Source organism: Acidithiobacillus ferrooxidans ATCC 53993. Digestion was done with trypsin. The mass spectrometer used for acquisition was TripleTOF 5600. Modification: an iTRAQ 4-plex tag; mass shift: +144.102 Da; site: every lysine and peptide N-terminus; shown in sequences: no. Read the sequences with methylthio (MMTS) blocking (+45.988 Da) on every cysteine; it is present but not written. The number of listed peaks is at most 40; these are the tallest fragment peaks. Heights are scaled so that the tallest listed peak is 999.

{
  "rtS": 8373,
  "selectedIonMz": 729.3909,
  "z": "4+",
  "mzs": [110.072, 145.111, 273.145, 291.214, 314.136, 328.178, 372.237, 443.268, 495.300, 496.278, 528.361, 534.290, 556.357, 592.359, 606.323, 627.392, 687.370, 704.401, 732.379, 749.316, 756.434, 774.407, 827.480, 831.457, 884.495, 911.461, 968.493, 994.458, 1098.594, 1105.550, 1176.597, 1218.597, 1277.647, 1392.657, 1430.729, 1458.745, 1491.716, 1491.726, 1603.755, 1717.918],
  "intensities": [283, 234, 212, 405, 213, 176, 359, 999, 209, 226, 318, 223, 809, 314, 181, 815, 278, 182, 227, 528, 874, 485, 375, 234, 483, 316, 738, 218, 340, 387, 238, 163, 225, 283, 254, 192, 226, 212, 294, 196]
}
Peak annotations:
y6	687.370
y7 +S	774.407
y8 +H	911.461
y9 +G	968.493
y10 +H	1105.550
y11 +A	1176.597
y12 +T	1277.647
y13 +D	1392.657
y14 +V	1491.726
y16 +II	1717.918
y17+++ +V	606.323
b2 +VQ	372.237
b3 +A	443.268
b4 +L	556.357
b5 +A	627.392
b6 +E	756.434
b7 +A	827.480
b8 +G	884.495
b10 +VD	1098.594
a4	528.361
imm(H)	110.072
tag ion	145.111
Putative peptide: VQALAEAGVDVIIVDTAHGHSQGVLDR
Assignment confidence: high, 99%
Mods: only the fixed ones
Precursor mass error: -2.9 ppm
Share of listed intensity explained: 68%
Organism: Acidithiobacillus ferrooxidans
Measured neutral mass: 2913.534 Da
Order not shown by the fragments: V1-Q2, V9-D10, Q22-R27